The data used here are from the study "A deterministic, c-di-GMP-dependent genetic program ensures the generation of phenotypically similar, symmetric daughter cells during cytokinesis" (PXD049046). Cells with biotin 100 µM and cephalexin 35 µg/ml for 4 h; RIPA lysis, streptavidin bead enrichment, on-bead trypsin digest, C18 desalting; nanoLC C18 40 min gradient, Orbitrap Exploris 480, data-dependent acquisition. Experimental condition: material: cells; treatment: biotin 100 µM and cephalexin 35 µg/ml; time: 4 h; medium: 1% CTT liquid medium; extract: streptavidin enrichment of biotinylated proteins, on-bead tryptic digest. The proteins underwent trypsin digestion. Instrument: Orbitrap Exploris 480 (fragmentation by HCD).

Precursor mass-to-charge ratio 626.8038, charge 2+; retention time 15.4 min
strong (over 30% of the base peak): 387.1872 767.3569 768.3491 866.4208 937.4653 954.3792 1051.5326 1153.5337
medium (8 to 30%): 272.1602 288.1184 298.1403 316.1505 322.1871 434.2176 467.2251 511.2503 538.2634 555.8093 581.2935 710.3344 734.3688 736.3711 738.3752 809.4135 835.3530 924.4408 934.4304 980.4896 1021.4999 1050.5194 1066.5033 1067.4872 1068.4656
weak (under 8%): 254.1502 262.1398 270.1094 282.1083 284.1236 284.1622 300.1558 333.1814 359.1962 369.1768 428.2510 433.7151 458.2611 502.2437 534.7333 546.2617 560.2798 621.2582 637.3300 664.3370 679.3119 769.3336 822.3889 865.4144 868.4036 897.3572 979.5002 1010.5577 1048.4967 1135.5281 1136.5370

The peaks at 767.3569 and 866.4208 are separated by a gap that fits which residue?
Delta = 99.0639; match: valine (V) (residue mass 99.0684).

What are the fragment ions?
[(767.3569, "y7"), (866.4208, "y8"), (937.4653, "y9"), (387.1872, "b4"), (1153.5337, "y11"), (288.1184, "int SEA"), (1066.5033, "y10"), (298.1403, "b3-H2O"), (581.2935, "y5"), (316.1505, "b3"), (710.3344, "y6"), (262.1398, "y2"), (369.1768, "b4-H2O"), (1048.4967, "y10-H2O"), (433.7151, "y8^2"), (300.1558, "int EAV"), (270.1094, "int SEA-H2O"), (1136.5370, "y11-H2O isotope"), (1135.5281, "y11-H2O")]

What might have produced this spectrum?
VSEAVGEFTADK (0.99)

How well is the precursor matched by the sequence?
m/z (calc) = 626.8064; error = -4.2 ppm.

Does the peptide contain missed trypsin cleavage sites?
Missed sites: 0.